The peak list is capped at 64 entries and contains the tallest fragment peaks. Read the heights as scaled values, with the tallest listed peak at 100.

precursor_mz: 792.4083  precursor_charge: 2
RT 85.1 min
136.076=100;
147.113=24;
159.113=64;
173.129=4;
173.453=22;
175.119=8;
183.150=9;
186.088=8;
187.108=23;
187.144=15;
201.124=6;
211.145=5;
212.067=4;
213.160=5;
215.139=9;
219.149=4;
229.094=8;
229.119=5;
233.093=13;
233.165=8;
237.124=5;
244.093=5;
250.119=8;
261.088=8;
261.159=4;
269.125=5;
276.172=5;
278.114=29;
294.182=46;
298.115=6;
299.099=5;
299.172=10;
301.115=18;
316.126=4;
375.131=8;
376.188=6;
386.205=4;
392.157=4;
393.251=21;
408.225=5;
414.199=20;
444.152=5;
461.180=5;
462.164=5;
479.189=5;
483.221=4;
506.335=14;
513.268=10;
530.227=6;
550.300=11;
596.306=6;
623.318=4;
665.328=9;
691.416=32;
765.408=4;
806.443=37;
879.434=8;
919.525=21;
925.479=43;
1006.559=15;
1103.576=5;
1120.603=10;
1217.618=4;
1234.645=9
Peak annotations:
y1 +K 147.11
y2 +F 294.18
y3 +V 393.25
y4 +L 506.34
y6 +GQ 691.42
y7 +D 806.44
y8 +I 919.53
y9 +S 1006.56
y10 +N 1120.60
y11 +N 1234.65
b2 +SV 187.11
y2-H2O 276.17
y10-NH3 1103.58
y11-NH3 1217.62
a2 159.11
internal SI-CO 173.13
internal GQ 186.09
internal SI 201.12
internal LV 213.16
internal NN 229.09
internal ID 229.12
internal YN-CO 250.12
internal YN 278.11
internal NNS-H2O 298.12
internal GQL 299.17
internal DGQ 301.12
internal NNS 316.13
internal YNN 392.16
internal IDGQ 414.20
internal YNNS 479.19
imm(Y) 136.08
Assignment: SVYNNSIDGQLVFK
Probability: 99%
Mods: none
Molecular formula: C71H110N18O23
Calculated mass: 1582.7991 Da
Bond coverage: 11 of 13
Protein match: FCD domain protein (HMPREF0397_1554, D5REB9)
Location: 175-188
Neutral mass: 1582.802 Da
Residues the ladder does not order: S1-V2, G9-Q10

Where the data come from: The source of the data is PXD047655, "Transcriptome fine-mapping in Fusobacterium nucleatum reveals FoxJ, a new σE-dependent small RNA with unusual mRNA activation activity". Sample source (organism): Fusobacterium nucleatum subsp. nucleatum ATCC 23726. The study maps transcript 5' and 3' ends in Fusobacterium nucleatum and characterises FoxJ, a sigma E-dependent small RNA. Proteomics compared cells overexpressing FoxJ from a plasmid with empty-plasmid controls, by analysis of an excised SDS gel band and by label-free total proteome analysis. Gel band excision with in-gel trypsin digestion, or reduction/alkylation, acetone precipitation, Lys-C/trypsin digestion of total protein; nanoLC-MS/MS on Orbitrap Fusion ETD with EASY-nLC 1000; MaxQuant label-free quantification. The sample: strain: ATCC 23726; material: cells; genome: NZ_CP028109.1. The digestion used trypsin. Mass spectrometer: Orbitrap Fusion. Fragmentation method: HCD.